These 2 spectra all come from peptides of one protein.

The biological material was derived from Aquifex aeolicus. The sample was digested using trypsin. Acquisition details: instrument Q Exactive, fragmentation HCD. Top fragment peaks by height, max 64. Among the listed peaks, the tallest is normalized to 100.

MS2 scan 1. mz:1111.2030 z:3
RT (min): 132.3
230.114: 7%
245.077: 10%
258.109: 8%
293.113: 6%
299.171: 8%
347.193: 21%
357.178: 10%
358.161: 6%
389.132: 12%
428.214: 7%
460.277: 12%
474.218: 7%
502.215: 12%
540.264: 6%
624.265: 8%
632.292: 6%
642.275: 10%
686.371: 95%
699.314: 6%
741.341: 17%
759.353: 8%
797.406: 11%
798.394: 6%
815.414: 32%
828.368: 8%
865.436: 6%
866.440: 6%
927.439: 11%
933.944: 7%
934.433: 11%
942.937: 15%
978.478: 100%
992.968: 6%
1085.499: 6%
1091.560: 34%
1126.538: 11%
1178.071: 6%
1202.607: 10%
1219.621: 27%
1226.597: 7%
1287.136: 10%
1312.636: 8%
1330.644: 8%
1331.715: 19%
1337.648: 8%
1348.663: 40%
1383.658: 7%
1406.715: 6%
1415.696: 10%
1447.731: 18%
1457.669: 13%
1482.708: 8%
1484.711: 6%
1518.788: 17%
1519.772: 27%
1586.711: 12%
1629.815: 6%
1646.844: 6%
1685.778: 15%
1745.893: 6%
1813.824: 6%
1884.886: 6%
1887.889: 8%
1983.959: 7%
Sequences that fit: {"GSDELGTVGSGNHFVEVQAVEQIYEPEIAEK": "very high"}
Annotation: int. EQ-CO at 230.11, int. DE at 245.08, int. EQ at 258.11, int. YE at 293.11, int. VQA at 299.17, y3 at 347.19, int. EVQ at 357.18, int. DEL at 358.16, b4 at 389.13, int. EVQA at 428.21, y4 at 460.28, a5 at 474.22, b5 at 502.22, int. PEIAE at 540.26, b7-H2O at 642.28, y6 at 686.37, b8-H2O at 741.34, b8 at 759.35, y7-H2O at 797.41, y7-NH3 at 798.39, y7 at 815.41, b19-H2O++ at 933.94, b19-NH3++ at 934.43, b19++ at 942.94, y8 at 978.48, y9 at 1091.56, y20-NH3++ at 1178.07, y10-NH3 at 1202.61, y10 at 1219.62, y23++ at 1287.14, y11-H2O at 1330.64, y11 at 1348.66, y26++ at 1415.70, y12 at 1447.73, b15 at 1457.67, b28-NH3++ at 1484.71, b16 at 1586.71, y14-NH3 at 1629.82, y14 at 1646.84, b17 at 1685.78, y15 at 1745.89, b18 at 1813.82, b19 at 1884.89, b20 at 1983.96

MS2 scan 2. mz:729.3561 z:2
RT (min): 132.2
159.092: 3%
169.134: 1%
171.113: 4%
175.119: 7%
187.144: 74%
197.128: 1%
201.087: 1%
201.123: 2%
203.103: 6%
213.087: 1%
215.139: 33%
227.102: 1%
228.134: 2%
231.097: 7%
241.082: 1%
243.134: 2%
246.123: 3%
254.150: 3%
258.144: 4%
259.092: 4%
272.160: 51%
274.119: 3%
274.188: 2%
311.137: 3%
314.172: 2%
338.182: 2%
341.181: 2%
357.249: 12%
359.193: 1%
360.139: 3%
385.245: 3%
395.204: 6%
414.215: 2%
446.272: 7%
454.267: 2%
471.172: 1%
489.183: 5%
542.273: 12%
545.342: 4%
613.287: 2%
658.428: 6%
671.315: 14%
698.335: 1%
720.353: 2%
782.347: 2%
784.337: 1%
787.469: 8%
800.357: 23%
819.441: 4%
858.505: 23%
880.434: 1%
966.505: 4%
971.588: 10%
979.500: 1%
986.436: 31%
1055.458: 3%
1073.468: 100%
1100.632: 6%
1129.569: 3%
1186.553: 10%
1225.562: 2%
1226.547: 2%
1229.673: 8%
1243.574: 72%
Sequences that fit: {"TLGISWEEFGYR": "very high"}
Annotation: imm(W) at 159.09, int. LG at 171.11, y1 at 175.12, a2 at 187.14, b2-H2O at 197.13, int. IS at 201.12, b2 at 215.14, int. EE-CO at 231.10, int. EE-H2O at 241.08, int. SW-CO at 246.12, b3-H2O at 254.15, int. GIS at 258.14, int. EE at 259.09, b3 at 272.16, int. SW at 274.12, y2 at 338.18, a4 at 357.25, b4 at 385.25, y3 at 395.20, b5-H2O at 454.27, y4 at 542.27, y10-H2O++ at 613.29, y5 at 671.32, prec-H2O++ at 720.35, y6-H2O at 782.35, y6 at 800.36, y7 at 986.44, y8-H2O at 1055.46, y8 at 1073.47, y9 at 1186.55, y10-H2O at 1225.56, y10-NH3 at 1226.55, y10 at 1243.57

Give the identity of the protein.
tRNA-splicing ligase RtcB (rtcB, O66450).

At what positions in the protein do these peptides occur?
GSDELGTVGSGNHFVEVQAVEQIYEPEIAEK (193-223), TLGISWEEFGYR (312-323).

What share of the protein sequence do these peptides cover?
The peptides include 43 of the 480 residues of the protein (9%).